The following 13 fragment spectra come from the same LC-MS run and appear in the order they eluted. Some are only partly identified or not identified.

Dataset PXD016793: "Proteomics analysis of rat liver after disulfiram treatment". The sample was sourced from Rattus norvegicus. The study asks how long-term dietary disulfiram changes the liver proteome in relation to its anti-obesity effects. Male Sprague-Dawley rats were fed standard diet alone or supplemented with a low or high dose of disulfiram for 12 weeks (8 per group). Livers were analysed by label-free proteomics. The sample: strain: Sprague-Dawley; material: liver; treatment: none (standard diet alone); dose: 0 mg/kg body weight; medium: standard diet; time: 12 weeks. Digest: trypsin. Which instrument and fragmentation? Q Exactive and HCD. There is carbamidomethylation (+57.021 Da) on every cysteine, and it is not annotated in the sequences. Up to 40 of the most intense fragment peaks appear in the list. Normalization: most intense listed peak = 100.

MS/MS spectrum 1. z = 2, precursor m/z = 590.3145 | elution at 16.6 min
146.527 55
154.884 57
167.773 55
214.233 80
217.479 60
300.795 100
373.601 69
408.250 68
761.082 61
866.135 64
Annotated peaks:
* 408.250 = y3+
Candidates:
1. NQQICKIYI - 60%

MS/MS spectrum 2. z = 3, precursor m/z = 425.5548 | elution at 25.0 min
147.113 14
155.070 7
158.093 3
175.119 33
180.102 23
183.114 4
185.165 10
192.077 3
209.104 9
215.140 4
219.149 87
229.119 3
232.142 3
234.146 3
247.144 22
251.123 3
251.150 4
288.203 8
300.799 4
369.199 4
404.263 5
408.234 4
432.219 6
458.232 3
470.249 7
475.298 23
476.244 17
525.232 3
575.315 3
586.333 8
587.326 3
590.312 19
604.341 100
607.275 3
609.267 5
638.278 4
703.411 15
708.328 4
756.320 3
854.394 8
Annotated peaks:
* 147.113 = y1+
* 234.146 = y2+
* 476.244 = y4+
* 854.394 = y7+
* 458.232 = y4-H2O+
* 185.165 = a2+
Candidates:
1. VIAHSQYQNSK - 90%
Elemental formula: C55H87N17O18
Bonds covered: 4 of 10
Protein: 5-formyltetrahydrofolate cyclo-ligase (Mthfs, A0ABK0LXC0)

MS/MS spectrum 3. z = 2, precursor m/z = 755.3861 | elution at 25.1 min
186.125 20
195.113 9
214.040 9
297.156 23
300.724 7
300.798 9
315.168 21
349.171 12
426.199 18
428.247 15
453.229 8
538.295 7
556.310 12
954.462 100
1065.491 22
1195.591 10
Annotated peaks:
* 349.171 = y3+
* 954.462 = y9+
* 1195.591 = y11+
* 186.125 = b2+
* 315.168 = b3+
* 428.247 = b4+
* 556.310 = b5+
* 1065.491 = y10-NH3+
* 297.156 = b3-H2O+
* 538.295 = b5-H2O+
Candidates:
1. GKELQPGSHVQSDK - 90%
Elemental formula: C63H104N20O23
Bonds covered: 5 of 13

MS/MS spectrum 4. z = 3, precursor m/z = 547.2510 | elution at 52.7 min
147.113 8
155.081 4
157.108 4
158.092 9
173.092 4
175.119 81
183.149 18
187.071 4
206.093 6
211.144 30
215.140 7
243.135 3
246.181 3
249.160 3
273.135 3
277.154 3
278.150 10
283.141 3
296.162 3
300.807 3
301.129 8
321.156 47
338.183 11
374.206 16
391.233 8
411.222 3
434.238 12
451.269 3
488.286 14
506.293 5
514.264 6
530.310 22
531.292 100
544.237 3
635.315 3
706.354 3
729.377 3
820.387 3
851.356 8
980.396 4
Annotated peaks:
* 147.113 = y1+
* 246.181 = y2+
* 488.286 = y4+
* 635.315 = y5+
* 706.354 = y6+
* 820.387 = y7+
* 173.092 = b2+
* 544.237 = b5+
* 155.081 = b2-H2O+
* 283.141 = b3-H2O+
Candidates:
1. ATQQDFENAM(+15.99)NQVK - 90%
Elemental formula: C67H106N20O26S
Bonds covered: 8 of 13
Protein: Enoyl-CoA delta isomerase 2 (Eci2, Q5XIC0)

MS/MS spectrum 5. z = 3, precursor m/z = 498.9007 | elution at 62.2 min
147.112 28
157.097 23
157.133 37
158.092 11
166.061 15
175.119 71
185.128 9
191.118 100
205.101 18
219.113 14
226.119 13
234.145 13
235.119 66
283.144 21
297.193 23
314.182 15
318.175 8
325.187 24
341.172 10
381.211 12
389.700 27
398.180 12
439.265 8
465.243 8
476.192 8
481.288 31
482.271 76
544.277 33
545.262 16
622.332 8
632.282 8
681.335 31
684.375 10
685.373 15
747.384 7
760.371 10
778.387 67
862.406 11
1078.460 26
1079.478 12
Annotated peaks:
* 175.119 = y1+
* 747.384 = y5+
* 862.406 = y6+
* 185.128 = b2+
* 158.092 = y1-NH3+
* 157.133 = a2+
Candidates:
1. AITMSEDEEWKR - 90%
Elemental formula: C63H99N17O23S
Bonds covered: 4 of 11
Protein: Cytochrome P450 3A18 (Cyp3a18, Q64581)
Likely also present: AFPHYFSK (2+), giving y1+ 147.112, b2+ 219.113, y2+ 234.145, y3+ 381.211, y4+ 544.277, y5+ 681.335, y6+ 778.387

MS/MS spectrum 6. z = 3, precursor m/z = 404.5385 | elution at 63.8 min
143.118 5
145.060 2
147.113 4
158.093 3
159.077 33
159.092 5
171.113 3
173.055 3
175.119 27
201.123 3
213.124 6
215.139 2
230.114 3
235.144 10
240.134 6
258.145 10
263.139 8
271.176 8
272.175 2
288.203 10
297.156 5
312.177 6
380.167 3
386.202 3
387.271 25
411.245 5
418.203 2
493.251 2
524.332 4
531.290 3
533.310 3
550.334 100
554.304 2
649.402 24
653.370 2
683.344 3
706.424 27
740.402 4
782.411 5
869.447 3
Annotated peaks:
* 175.119 = y1+
* 312.177 = y2+
* 411.245 = y3+
* 524.332 = y4+
* 653.370 = y5+
* 740.402 = y6+
* 869.447 = y7+
* 173.055 = b2+
* 158.093 = y1-NH3+
* 145.060 = a2+
Candidates:
1. GDGLESELVHR - 99%
Elemental formula: C50H82N16O19
Bonds covered: 8 of 10
Likely also present: TGVYVLR (2+), giving b2+ 159.077, b3+ 258.145, y2+ 288.203, y3+ 387.271, y4+ 550.334, y5+ 649.402, y6+ 706.424

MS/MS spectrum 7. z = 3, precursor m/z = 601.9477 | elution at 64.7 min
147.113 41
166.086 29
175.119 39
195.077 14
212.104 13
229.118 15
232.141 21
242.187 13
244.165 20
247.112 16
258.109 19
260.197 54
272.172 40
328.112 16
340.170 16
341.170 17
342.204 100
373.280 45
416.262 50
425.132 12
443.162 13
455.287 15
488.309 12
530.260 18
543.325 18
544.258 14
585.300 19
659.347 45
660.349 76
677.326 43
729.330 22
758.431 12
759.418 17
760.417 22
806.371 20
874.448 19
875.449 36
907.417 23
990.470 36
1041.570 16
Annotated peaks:
* 175.119 = y1+
* 272.172 = y2+
* 530.260 = y4+
* 677.326 = y5+
* 806.371 = y6+
* 907.417 = y7+
* 729.330 = b7+
Candidates:
1. VSHQGYGPATEFEEPR - 90%
Elemental formula: C79H114N22O27
Bonds covered: 7 of 15
Protein: Alpha-2-macroglobulin receptor-associated protein (Lrpap1, Q99068)

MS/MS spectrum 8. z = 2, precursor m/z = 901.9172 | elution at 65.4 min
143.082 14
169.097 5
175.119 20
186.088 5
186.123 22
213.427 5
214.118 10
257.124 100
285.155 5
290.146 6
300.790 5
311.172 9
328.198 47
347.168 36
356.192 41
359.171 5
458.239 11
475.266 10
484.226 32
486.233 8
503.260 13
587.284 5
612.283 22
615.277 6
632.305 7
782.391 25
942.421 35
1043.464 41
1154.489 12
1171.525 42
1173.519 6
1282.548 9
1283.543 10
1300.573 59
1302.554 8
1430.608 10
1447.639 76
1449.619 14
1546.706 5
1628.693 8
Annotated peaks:
* 175.119 = y1+
* 290.146 = y2+
* 347.168 = y3+
* 484.226 = y4+
* 612.283 = y5+
* 782.391 = y7+
* 942.421 = y8+
* 1043.464 = y9+
* 1171.525 = y10+
* 1300.573 = y11+
* 1447.639 = y12+
* 1546.706 = y13+
* 143.082 = b2+
* 257.124 = b3+
* 356.192 = b4+
* 503.260 = b5+
* 632.305 = b6+
* 1282.548 = y11-H2O+
* 1283.543 = y11-NH3+
* 1430.608 = y12-NH3+
* 486.233 = b5-NH3+
* 615.277 = b6-NH3+
* 328.198 = a4+
* 475.266 = a5+
* 186.088 = internal AN
* 186.123 = internal NV-CO
* 214.118 = internal NV
* 285.155 = internal ANV
Candidates:
1. AANVFEQTCGLQHGDR - 99%
Elemental formula: C74H115N25O26S
Bonds covered: 13 of 15

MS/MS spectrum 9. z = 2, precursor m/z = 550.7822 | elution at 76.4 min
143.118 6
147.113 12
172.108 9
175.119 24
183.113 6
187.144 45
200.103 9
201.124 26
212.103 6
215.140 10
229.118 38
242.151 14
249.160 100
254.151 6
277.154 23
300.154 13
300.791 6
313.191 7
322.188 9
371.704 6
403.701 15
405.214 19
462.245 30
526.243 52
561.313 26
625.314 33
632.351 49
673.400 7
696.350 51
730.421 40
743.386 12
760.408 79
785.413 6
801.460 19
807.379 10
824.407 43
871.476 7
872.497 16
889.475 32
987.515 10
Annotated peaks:
* 175.119 = y1+
* 322.188 = y2+
* 526.243 = y4+
* 625.314 = y5+
* 696.350 = y6+
* 824.407 = y7+
* 277.154 = b2+
* 405.214 = b3+
* 462.245 = y4-CH4SO+
* 561.313 = y5-CH4SO+
* 632.351 = y6-CH4SO+
* 760.408 = y7-CH4SO+
* 807.379 = y7-NH3+
* 249.160 = a2+
* 172.108 = internal QA-CO
* 200.103 = internal QA
* 242.151 = internal LQ
Candidates:
1. YLQAVGM(+15.99)FR - 99%
Elemental formula: C50H77N13O13S
Bonds covered: 6 of 8
Protein: Cytoplasmic aconitate hydratase (Aco1, Q63270)
Likely also present: LDAAGGLQSLR (2+), giving b2+ 229.118, b3+ 300.154, y6+ 673.400, y7+ 730.421, y8+ 801.460, y9+ 872.497

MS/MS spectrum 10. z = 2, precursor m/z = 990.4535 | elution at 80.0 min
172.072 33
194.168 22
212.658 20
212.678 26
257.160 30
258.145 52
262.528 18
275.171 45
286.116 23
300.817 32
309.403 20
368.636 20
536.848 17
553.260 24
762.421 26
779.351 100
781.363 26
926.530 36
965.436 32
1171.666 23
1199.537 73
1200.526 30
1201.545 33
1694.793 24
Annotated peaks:
* 275.171 = y2+
* 553.260 = y4+
* 779.351 = y6+
* 965.436 = y7+
* 1199.537 = y9+
* 1694.793 = y15+
* 172.072 = b2+
* 286.116 = b3+
* 781.363 = b9+
* 1201.545 = b12+
* 257.160 = y2-H2O+
* 258.145 = y2-NH3+
Candidates:
1. NGNPNGGGLPHWPEYDQK - 90%
Elemental formula: C87H122N26O28
Bonds covered: 7 of 17

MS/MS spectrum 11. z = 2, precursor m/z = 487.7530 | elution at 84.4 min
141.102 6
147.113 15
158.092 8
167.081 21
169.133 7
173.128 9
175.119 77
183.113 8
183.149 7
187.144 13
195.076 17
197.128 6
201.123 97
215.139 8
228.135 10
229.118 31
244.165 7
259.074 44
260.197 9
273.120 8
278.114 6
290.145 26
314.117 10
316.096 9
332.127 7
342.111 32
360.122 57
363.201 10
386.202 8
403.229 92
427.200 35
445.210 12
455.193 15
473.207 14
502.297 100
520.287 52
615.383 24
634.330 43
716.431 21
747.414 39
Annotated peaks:
* 175.119 = y1+
* 290.145 = y2+
* 403.229 = y3+
* 502.297 = y4+
* 615.383 = y5+
* 716.431 = y6+
* 259.074 = b2+
* 360.122 = b3+
* 473.207 = b4+
* 158.092 = y1-NH3+
* 273.120 = y2-NH3+
* 386.202 = y3-NH3+
* 195.076 = b2-CH4SO+
* 342.111 = b3-H2O+
* 455.193 = b4-H2O+
* 332.127 = a3+
* 445.210 = a4+
* 187.144 = internal TL-CO
* 197.128 = internal TL-H2O
* 201.123 = internal LD-CO
* 215.139 = internal TL
* 229.118 = internal LD
Candidates:
1. (-17.03)-QM(+15.99)TLVLDR - 99%
Elemental formula: C41H71N11O14S
Bonds covered: 6 of 7
Protein: Triokinase/FMN cyclase (Tkfc, Q4KLZ6)

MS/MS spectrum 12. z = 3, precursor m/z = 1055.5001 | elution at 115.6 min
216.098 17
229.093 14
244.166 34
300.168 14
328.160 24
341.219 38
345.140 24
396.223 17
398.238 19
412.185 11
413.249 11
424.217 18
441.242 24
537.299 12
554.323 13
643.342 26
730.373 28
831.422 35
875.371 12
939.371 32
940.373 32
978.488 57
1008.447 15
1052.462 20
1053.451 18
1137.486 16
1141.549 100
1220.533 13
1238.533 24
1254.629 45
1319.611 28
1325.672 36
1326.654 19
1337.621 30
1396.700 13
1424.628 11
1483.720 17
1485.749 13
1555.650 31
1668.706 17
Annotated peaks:
* 244.166 = y2+
* 341.219 = y3+
* 398.238 = y4+
* 643.342 = y7+
* 730.373 = y8+
* 831.422 = y9+
* 978.488 = y10+
* 1141.549 = y11+
* 1254.629 = y12+
* 1325.672 = y13+
* 1396.700 = y14+
* 1483.720 = y15+
* 1008.447 = b9+
* 1137.486 = b10+
* 1238.533 = b11+
* 1337.621 = b12+
* 1424.628 = b13+
* 1220.533 = b11-H2O+
* 1319.611 = b12-H2O+
* 216.098 = internal SQ
* 345.140 = internal SQE
* 412.185 = internal YFT
Candidates:
1. DASPIHQCVETVSQESAAIYFTSGTSGPPK - 99%
Elemental formula: C136H210N36O49S
Bonds covered: 17 of 29

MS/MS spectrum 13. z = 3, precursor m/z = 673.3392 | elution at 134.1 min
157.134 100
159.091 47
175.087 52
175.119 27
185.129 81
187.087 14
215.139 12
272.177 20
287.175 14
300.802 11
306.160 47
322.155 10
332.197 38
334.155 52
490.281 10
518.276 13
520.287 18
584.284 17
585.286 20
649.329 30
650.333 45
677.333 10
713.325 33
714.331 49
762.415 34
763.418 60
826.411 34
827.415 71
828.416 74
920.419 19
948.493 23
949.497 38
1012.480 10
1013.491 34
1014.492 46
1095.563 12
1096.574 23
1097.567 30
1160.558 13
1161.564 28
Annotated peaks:
* 175.119 = y1+
* 677.333 = y5+
* 920.419 = y8+
* 185.129 = b2+
* 157.134 = a2+
Candidates:
1. LALCDIVVDVGGEYNPQR - 60%
Likely also present: AIFWIEYVM(+15.99)R (2+), giving y2+ 322.155, b3+ 332.197, b4+ 518.276, y4+ 584.284, y5+ 713.325, y6+ 826.411